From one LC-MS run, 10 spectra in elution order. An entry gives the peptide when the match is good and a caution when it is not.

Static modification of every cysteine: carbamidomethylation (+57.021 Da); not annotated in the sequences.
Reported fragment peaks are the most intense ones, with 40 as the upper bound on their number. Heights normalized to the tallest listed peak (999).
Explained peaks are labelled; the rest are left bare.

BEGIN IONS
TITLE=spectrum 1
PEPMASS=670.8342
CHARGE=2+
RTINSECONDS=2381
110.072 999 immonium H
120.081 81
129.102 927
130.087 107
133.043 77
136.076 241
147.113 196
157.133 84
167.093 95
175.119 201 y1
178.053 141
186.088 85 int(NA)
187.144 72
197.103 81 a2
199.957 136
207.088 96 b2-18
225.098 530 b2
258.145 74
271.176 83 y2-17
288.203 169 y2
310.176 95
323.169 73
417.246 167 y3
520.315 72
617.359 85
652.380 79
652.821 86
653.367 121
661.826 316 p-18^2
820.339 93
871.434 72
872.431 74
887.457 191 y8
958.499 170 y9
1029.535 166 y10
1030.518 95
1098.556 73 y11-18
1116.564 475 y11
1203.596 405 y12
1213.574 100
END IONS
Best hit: HSSAAGNALDELR (0.99)

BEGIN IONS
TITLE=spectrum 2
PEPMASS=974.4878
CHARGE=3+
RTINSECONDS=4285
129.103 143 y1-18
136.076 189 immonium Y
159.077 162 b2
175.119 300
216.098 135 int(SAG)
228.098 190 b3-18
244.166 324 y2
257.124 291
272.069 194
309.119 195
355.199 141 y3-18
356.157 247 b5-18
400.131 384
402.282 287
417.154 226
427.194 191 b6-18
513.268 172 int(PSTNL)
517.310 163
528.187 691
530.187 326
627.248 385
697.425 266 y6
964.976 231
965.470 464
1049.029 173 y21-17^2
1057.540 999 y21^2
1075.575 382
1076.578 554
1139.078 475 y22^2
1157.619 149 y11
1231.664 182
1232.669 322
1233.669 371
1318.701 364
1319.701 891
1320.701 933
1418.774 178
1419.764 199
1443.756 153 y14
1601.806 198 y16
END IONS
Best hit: SASAGASLYPSTNLSATNASANSTPVKEPK (0.90)

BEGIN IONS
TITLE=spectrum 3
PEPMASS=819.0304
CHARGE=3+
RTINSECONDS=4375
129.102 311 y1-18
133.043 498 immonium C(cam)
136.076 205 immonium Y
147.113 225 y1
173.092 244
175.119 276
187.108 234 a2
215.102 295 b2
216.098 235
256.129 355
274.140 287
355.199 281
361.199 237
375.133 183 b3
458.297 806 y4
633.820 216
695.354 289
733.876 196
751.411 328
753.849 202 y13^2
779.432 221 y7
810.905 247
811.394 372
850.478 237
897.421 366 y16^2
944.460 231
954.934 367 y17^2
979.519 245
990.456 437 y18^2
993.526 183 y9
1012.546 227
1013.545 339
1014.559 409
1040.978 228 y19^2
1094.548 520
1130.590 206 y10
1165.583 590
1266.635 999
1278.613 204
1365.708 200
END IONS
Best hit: VDCTADSSLCSEHDVTGYPTLK (0.99)
Likely also present: TATVTADEVSDFVKR, charge 2, m/z 819.92; its peaks: 173.092: b2 | 175.119: y1 | 274.140: b3 | 751.411: y6 | 850.478: y7 | 979.519: y8 | 1094.548: y9 | 1165.583: y10 | 1266.635: y11 | 1365.708: y12

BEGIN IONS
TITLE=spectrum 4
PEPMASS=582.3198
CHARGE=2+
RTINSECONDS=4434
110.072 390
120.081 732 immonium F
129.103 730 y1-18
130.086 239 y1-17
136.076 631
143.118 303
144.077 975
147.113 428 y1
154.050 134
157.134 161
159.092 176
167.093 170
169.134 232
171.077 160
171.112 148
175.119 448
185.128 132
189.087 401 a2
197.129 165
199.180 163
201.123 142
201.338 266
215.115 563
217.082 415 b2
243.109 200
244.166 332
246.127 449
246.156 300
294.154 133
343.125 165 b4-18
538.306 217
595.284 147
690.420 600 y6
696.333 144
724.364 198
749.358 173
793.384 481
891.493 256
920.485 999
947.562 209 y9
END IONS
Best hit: SEGSIPFTVVK (0.90)

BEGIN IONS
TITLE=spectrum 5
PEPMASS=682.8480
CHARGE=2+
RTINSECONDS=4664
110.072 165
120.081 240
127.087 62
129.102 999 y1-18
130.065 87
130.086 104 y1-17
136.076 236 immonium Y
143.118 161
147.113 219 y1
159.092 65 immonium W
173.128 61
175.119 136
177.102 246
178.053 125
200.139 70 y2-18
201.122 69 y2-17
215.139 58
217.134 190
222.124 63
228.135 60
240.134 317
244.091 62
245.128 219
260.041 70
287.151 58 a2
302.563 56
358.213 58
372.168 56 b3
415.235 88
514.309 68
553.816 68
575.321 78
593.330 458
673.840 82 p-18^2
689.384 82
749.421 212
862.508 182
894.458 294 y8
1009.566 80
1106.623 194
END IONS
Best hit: QWGVPYVETSAK (0.90)

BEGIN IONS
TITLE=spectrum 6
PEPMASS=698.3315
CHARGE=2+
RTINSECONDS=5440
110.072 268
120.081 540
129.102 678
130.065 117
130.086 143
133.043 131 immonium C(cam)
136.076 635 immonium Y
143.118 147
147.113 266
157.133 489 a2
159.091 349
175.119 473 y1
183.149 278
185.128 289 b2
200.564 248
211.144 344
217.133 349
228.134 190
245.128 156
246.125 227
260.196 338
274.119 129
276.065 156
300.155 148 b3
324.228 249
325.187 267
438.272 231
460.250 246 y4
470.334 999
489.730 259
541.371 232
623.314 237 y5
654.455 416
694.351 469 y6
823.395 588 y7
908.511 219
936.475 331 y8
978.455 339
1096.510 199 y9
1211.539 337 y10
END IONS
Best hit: ALDCLEAYGLDR (0.99)

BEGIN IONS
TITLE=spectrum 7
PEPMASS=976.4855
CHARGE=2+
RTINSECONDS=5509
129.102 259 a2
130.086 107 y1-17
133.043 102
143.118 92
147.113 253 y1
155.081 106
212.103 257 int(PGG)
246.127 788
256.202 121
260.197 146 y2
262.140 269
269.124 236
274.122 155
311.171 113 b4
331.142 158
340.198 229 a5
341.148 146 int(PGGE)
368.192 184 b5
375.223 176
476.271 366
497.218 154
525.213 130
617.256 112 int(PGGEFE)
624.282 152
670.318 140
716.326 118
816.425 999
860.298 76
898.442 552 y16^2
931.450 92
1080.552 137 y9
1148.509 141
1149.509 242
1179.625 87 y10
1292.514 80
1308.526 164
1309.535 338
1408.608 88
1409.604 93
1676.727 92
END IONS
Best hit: GVPGGEFEVSKDDEFVIK (0.90)
Likely also present: CIGPNVCGCDPGWTLDK, charge 2, m/z 974.92; its peaks: 262.140: y2 | 274.122: b2 | 331.142: b3 | 375.223: y3 | 476.271: y4 | 816.425: y7 | 931.450: y8 | 1148.509: y10 | 1308.526: y11

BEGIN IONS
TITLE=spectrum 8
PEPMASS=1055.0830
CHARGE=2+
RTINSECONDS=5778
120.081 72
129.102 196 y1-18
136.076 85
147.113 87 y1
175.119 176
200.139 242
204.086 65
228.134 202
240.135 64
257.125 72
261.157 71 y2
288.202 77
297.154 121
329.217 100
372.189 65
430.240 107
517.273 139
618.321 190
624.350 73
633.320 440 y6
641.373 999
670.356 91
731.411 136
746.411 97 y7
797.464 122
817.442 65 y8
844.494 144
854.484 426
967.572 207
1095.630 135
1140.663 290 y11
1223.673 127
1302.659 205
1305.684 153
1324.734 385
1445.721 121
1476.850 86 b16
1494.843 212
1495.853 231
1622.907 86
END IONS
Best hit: GAAEGLDGLGKPIIALPSSTNK (0.90)

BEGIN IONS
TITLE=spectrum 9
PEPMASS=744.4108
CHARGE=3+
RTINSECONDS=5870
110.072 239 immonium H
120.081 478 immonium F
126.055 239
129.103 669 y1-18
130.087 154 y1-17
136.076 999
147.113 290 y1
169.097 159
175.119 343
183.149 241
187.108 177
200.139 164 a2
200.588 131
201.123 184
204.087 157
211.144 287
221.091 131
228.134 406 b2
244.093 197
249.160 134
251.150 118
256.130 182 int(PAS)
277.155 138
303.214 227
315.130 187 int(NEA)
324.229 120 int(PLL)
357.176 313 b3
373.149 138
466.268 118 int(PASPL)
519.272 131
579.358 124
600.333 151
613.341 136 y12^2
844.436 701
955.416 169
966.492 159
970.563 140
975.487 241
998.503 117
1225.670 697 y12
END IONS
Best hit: INEAPASPLLPFTVAHGGQAIK (0.60)

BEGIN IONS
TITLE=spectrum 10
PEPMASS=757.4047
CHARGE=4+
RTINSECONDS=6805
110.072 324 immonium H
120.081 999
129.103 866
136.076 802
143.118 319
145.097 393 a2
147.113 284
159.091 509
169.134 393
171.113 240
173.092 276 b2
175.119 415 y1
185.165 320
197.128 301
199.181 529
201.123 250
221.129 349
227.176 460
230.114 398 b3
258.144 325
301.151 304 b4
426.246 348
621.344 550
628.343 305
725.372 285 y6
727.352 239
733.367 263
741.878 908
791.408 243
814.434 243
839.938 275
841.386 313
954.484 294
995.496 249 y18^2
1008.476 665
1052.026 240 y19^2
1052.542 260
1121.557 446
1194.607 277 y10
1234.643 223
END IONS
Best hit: TAGAILLANVLASGHSNLEELNLGHNEIR (0.90)
Likely also present: HLADLAGNTDIILPVPAFNVINGGSHAGNK, charge 4, m/z 757.15; its peaks: 147.113: y1 | 727.352: y8 | 841.386: y9 | 1008.476: b10 | 1121.557: b11 | 1234.643: b12

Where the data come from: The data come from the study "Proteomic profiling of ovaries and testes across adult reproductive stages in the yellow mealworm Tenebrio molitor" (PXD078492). Species: Tenebrio molitor. The sample: material: ovary; time: 1 days post-eclosion. Protease for the digest: trypsin. Instrument used: Q Exactive HF. Fragmentation used: HCD.